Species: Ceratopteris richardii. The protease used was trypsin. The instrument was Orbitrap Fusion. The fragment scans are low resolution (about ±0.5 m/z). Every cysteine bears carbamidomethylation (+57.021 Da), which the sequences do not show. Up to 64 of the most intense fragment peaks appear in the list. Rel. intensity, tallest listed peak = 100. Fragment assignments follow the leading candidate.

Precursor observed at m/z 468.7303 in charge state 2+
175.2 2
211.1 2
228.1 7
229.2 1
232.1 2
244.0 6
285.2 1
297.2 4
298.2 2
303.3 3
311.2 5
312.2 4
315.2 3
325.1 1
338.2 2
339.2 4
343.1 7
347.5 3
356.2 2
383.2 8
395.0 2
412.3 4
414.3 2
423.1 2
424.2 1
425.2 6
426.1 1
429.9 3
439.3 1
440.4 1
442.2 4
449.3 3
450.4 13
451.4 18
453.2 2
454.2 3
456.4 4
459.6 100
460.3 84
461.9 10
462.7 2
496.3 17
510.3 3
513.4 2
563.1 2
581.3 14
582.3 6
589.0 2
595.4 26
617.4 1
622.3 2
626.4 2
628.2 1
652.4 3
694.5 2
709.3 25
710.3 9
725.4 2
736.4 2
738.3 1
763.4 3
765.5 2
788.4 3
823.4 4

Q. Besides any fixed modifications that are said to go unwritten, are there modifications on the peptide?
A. No reportable modification.

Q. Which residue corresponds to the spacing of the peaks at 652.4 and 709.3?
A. The peaks are 56.9 apart, matching glycine (G) with residue mass 57.0.

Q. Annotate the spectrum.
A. 232.1 (y2 +GR); 303.3 (y3 +A); 581.3 (y5 +DY); 652.4 (y6 +A); 709.3 (y7 +G); 823.4 (y8 +N); 412.3 (y8²⁺); 228.1 (b2 +LN); 356.2 (b4 +GA); 339.2 (b4-NH3); 454.2 (b5-NH3); 459.6 (precursor-H2O²⁺); 582.3 (y5 M+1); 710.3 (y7 M+1)

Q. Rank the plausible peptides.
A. LNGADYAGR
Reliability: 99%

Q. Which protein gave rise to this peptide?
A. RRM domain-containing protein (KP509_38G067800, A0A8T2Q5J2), residues 174 to 182.

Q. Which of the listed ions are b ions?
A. b2 and b4.

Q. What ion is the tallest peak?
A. m/z 459.6 is due to precursor-H2O²⁺, that is, the whole peptide after loss of water.